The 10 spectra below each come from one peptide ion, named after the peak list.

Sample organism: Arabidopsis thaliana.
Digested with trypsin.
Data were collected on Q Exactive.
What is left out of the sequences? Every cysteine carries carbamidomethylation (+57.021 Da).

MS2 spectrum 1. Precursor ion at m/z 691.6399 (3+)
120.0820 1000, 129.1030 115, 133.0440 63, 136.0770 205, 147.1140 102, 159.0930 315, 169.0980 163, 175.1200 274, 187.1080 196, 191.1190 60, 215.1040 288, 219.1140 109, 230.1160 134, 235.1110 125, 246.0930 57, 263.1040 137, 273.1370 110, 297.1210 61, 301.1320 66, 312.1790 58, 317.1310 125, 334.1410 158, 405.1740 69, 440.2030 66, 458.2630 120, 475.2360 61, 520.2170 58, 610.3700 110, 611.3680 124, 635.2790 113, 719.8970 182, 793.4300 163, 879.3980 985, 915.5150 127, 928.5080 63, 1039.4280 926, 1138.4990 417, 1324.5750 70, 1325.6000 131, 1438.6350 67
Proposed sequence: VDFAAMNWVCPFCYHR (confidence 99%)
Mass error: +5.9 ppm
Backbone bonds with an ion: 8 of 15
Explained peaks: immonium F = 120.0820, immonium C(cam) = 133.0440, immonium Y = 136.0770, immonium W = 159.0930, y1 = 175.1200, a2 = 187.1080, internal FA-28 = 191.1190, b2 = 215.1040, internal FA = 219.1140, internal DF-28 = 235.1110, internal MN = 246.0930, internal DF = 263.1040, internal NW-28 = 273.1370, internal NW = 301.1320, y2 = 312.1790, internal AMN = 317.1310, internal DFA = 334.1410, y6^2 = 440.2030, y7^2 = 520.2170, y6 = 879.3980, y7 = 1039.4280, y8 = 1138.4990, y9 = 1324.5750, b12 = 1438.6350

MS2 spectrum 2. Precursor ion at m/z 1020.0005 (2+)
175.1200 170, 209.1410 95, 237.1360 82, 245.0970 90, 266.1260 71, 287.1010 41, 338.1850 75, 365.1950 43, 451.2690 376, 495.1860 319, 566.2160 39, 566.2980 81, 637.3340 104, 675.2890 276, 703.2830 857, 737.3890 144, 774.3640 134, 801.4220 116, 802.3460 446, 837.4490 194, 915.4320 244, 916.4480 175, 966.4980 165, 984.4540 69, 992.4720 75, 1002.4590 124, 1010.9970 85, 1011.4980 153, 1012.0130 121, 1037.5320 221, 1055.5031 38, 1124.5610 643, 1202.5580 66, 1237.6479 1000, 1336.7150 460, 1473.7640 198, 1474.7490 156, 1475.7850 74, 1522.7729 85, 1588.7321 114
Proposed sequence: [Gln->pyro-Glu]-QPNDGAHVLSAESLADLYR (confidence 99%)
Mass error: +5.3 ppm
Backbone bonds with an ion: 14 of 18
Explained peaks: y1 = 175.1200, internal HV-28 = 209.1410, internal HV = 237.1360, internal GAH = 266.1260, internal NDG = 287.1010, y2 = 338.1850, internal GAHV = 365.1950, y3 = 451.2690, b5 = 495.1860, b6 = 566.2160, y4 = 566.2980, y5 = 637.3340, a7 = 675.2890, b7 = 703.2830, y13^2 = 737.3890, y15^2 = 801.4220, b8 = 802.3460, y7 = 837.4490, b9 = 915.4320, y8 = 966.4980, b10-18 = 984.4540, b10 = 1002.4590, p-18^2 = 1010.9970, p-17^2 = 1011.4980, y9 = 1037.5320, b11-18 = 1055.5031, y10 = 1124.5610, b12 = 1202.5580, y11 = 1237.6479, y12 = 1336.7150, y13 = 1473.7640, b16 = 1588.7321

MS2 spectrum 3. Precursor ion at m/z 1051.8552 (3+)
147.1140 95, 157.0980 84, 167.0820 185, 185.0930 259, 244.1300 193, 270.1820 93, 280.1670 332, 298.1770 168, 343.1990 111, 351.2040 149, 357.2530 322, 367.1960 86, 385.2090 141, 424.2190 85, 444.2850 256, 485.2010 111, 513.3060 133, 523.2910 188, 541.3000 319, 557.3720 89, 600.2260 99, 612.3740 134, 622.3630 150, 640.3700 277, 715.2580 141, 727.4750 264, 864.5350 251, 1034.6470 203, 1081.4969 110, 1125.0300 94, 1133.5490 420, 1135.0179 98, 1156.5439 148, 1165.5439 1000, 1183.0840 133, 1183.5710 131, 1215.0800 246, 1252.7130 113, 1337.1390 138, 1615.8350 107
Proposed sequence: IAPSISGVVPASNDDDSM[Oxidation]ESMGIHGLLSPLK (confidence 85%); else IAPSISGVVPASNDDDSMESM[Oxidation]GIHGLLSPLK (confidence 5%)
The fragments leave the site open.
Mass error: +2.2 ppm
Backbone bonds with an ion: 12 of 30
Explained peaks for the leading candidate: y1 = 147.1140, internal GV = 157.0980, internal PS-18 = 167.0820, internal PS = 185.0930, internal SGV = 244.1300, y5-18^2 = 270.1820, internal PSI-18 = 280.1670, internal PSI = 298.1770, internal SGVV = 343.1990, b4-18 = 351.2040, y3 = 357.2530, internal PSIS = 385.2090, y4 = 444.2850, internal PASND = 485.2010, internal PSISGV = 541.3000, y5 = 557.3720, y7 = 727.4750, y8 = 864.5350, y10 = 1034.6470, y20^2 = 1081.4969, y22-64^2 = 1133.5490, y22-18^2 = 1156.5439, y22^2 = 1165.5439, y23-64^2 = 1183.0840, y23^2 = 1215.0800, y12 = 1252.7130, y15 = 1615.8350

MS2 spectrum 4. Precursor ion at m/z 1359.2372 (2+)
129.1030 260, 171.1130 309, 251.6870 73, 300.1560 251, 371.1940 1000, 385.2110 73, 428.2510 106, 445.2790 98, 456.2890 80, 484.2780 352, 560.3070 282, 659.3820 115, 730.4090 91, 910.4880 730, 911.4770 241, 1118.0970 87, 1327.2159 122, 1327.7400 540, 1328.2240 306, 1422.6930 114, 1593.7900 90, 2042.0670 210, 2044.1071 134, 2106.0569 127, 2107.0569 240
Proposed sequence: AVEAIKPGM[Oxidation]VLGLGTGSTAAFAVDQIGK (confidence 90%)
Mass error: +4.7 ppm
Backbone bonds with an ion: 8 of 27
Explained peaks: y1-18 = 129.1030, b2 = 171.1130, b3 = 300.1560, b4 = 371.1940, y4-17 = 428.2510, y4 = 445.2790, b5 = 484.2780, y5 = 560.3070, y6 = 659.3820, y7 = 730.4090, b22-17 = 2042.0670

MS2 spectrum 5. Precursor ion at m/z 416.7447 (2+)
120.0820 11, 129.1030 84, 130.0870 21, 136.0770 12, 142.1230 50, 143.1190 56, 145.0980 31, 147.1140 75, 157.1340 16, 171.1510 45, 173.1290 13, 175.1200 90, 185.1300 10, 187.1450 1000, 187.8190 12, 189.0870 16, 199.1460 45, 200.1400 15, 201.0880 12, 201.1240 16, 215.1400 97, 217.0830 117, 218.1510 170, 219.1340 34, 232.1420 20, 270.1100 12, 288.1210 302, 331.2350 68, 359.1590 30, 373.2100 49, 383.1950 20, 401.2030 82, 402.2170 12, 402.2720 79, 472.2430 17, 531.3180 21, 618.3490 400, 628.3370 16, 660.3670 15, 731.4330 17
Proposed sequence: TLSEAIAK (confidence 99%)
Mass error: +5.6 ppm
Backbone bonds with an ion: 7 of 7
Explained peaks: y1-18 = 129.1030, y1-17 = 130.0870, y1 = 147.1140, internal AI-28 = 157.1340, internal AI = 185.1300, a2 = 187.1450, internal SE-28 = 189.0870, y2-18 = 200.1400, internal EA = 201.0880, y2-17 = 201.1240, b2 = 215.1400, internal SE = 217.0830, y2 = 218.1510, internal SEA-18 = 270.1100, internal SEA = 288.1210, y3 = 331.2350, internal LSEA = 401.2030, y4 = 402.2720, y5 = 531.3180, y6 = 618.3490, y7 = 731.4330

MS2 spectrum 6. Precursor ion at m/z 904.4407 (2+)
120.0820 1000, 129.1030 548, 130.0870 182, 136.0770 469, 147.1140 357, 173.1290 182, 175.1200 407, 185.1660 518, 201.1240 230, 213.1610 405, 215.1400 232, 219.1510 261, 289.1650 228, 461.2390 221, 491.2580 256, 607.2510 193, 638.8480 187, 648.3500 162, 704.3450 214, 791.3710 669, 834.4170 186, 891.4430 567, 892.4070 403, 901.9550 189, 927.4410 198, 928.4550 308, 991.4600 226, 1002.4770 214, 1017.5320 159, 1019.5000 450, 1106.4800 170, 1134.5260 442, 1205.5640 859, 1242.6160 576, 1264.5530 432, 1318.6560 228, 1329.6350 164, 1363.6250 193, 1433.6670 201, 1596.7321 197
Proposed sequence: FPSFSPLQGQVESDGGR (confidence 90%)
Mass error: +7.3 ppm
Backbone bonds with an ion: 4 of 16
Explained peaks: immonium F = 120.0820, y1 = 175.1200, y3 = 289.1650, y12 = 1242.6160, y13 = 1329.6350

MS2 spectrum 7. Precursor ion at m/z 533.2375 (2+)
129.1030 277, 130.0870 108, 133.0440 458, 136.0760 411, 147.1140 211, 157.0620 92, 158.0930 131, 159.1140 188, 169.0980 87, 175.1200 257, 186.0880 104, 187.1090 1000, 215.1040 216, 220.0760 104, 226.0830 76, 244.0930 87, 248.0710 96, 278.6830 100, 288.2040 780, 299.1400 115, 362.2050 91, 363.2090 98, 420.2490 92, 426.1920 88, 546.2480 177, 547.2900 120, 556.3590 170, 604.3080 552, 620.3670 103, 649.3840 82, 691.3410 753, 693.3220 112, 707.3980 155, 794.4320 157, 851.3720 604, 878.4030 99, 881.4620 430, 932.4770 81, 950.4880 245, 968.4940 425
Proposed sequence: DVCSGGSDLR (confidence 99%)
Mass error: +4.5 ppm
Backbone bonds with an ion: 6 of 9
Explained peaks: immonium C(cam) = 133.0440, y1-17 = 158.0930, y1 = 175.1200, a2 = 187.1090, b2 = 215.1040, internal CS-28 = 220.0760, internal CS = 248.0710, y2 = 288.2040, y8^2 = 426.1920, y5 = 547.2900, y6 = 604.3080, y7 = 691.3410, y8 = 851.3720

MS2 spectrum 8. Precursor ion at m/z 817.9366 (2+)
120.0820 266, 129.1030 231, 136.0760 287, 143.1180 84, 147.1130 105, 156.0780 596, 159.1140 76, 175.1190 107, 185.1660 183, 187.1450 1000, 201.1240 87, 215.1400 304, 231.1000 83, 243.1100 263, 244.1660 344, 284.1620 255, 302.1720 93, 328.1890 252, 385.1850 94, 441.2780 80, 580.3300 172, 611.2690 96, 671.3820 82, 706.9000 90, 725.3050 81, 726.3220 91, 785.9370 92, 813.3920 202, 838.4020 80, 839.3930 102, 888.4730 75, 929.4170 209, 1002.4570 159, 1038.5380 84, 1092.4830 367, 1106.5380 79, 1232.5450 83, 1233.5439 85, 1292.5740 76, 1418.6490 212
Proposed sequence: VLDLIEHM[Oxidation]ALVAASH (confidence 90%)
Mass error: +5.4 ppm
Backbone bonds with an ion: 6 of 14
Explained peaks: y1 = 156.0780, a2 = 185.1660, y2 = 243.1100, b3 = 328.1890, y4 = 385.1850, b4 = 441.2780, p-64^2 = 785.9370, y9-64 = 888.4730, b9 = 1038.5380

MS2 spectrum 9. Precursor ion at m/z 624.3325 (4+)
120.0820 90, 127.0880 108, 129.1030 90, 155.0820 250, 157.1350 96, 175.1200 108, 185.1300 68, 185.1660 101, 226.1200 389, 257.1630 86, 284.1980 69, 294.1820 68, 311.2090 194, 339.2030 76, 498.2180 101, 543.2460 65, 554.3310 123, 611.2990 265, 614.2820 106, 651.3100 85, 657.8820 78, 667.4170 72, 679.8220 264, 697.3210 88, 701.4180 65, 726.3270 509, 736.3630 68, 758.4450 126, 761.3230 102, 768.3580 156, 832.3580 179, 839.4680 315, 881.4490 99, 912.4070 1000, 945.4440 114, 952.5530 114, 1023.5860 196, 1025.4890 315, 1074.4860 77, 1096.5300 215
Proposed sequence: KPSVAAIDGLALGGGLELAM[Oxidation]ACHAR (confidence 99%)
Mass error: +7.1 ppm
Backbone bonds with an ion: 14 of 24
Explained peaks: y1 = 175.1200, y4 = 543.2460, b6 = 554.3310, y5 = 614.2820, y12^2 = 651.3100, b7 = 667.4170, y13^2 = 679.8220, y6-64 = 697.3210, y14^2 = 736.3630, y6 = 761.3230, y7-64 = 768.3580, y7 = 832.3580, b9 = 839.4680, y8-64 = 881.4490, y8 = 945.4440, b10 = 952.5530, b11 = 1023.5860, y9 = 1074.4860

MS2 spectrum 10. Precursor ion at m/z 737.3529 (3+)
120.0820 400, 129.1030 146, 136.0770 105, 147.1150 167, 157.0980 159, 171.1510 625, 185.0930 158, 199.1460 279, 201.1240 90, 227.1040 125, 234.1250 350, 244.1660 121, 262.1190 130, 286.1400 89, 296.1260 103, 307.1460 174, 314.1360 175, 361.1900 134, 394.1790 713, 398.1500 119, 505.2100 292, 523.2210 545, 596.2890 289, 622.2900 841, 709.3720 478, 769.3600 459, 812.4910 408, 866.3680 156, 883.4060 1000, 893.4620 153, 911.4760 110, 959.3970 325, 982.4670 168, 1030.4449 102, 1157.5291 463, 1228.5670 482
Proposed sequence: VVMEHITTMDAVNFVESCK (confidence 99%)
Mass error: +6.8 ppm
Backbone bonds with an ion: 13 of 18
Explained peaks: immonium F = 120.0820, y1-18 = 129.1030, y1 = 147.1150, a2 = 171.1510, b2 = 199.1460, y4^2 = 262.1190, internal DAV = 286.1400, y2 = 307.1460, internal VNF = 361.1900, y3 = 394.1790, internal MEH = 398.1500, y4-18 = 505.2100, y4 = 523.2210, b5 = 596.2890, y5 = 622.2900, b6 = 709.3720, y6 = 769.3600, y7-17 = 866.3680, y7 = 883.4060, b8-18 = 893.4620, b8 = 911.4760, y8 = 982.4670, b10 = 1157.5291, b11 = 1228.5670